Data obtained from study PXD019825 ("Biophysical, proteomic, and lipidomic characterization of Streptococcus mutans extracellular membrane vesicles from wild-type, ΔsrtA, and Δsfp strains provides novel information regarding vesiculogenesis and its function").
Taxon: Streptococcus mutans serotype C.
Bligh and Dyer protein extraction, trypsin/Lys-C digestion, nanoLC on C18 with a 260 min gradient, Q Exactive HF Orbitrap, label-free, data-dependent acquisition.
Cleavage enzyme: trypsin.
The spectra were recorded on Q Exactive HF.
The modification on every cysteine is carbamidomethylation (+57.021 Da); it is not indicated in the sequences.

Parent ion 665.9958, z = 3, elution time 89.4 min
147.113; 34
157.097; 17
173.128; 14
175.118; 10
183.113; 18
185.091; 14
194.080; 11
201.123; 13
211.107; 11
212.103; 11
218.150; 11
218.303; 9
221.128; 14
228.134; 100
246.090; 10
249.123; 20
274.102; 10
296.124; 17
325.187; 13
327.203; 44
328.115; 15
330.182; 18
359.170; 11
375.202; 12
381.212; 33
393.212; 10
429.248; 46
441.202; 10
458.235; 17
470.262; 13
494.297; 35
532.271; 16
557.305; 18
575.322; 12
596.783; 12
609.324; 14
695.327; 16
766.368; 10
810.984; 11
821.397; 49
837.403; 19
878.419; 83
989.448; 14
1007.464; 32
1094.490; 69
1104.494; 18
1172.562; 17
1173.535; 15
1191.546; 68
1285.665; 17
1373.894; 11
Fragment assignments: y1 +K 147.113, y2 +A 218.150, y3 +Y 381.212, y4 +L 494.297, y5 +D 609.324, y7 +PD 821.397, y8 +G 878.419, y9 +E 1007.464, y10 +S 1094.490, y11 +P 1191.546, b2 +VQ 228.134, b3 +V 327.203, y2-NH3 201.123, y9-H2O 989.448, y11-H2O 1173.535, b2-NH3 211.107, int. PS-CO 157.097, int. PS 185.091, int. TF-CO 221.128, int. TF 249.123, int. SEG 274.102, int. PDD 328.115
Leading candidate: VQVVTFMPSEGPDDLYAK
Match probability: 99%
Other candidates: none
Molecular formula: C90H138N20O29S
Calculated mass: 1994.9659 Da
Mass error: -0.2 ppm
Explained intensity: 63%
Bonds covered: 12 of 17
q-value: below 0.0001
Species: Streptococcus mutans
Observed mass: 1994.966 Da
Order not shown by the fragments: V1-Q2, V4-M7, P12-D13